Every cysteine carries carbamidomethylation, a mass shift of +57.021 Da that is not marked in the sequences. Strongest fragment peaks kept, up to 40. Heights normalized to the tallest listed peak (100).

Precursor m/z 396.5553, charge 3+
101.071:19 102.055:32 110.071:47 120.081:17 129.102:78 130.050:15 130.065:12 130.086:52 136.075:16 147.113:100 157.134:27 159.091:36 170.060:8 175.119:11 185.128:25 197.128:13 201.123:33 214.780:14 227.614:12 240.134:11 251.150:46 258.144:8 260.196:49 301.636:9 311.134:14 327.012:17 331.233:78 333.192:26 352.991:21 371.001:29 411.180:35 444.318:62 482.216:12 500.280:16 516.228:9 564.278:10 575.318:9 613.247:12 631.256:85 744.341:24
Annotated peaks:
y1 147.113
y2 260.196
y3 331.233
y4 444.318
b2 258.144
b4 516.228
b5 631.256
b6 744.341
y1-H2O 129.102
y1-NH3 130.086
b2-H2O 240.134
b5-H2O 613.247
internal-IA-CO 157.134
internal-IA 185.128
imm E 102.055
First choice: KEEEDIIALK
Reliability: confident
Formula: C52H90N12O19; Mass error: -0.4 ppm; Matched intensity: 57%; Backbone bonds with an ion: 7 of 9; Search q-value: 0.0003; Residues whose order the peaks leave open: K1-E2

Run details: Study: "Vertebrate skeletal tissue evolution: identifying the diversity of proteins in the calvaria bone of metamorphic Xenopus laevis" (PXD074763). Species sampled: Xenopus laevis. Sample conditions: material: calvaria bone (frontoparietal); time: stage NF60 (metamorphic tadpole). The protease used was trypsin. Instrument for these spectra: Q Exactive HF-X. Peaks come from MaxQuant's processed lists, in which most multiply charged fragments are given as 1+.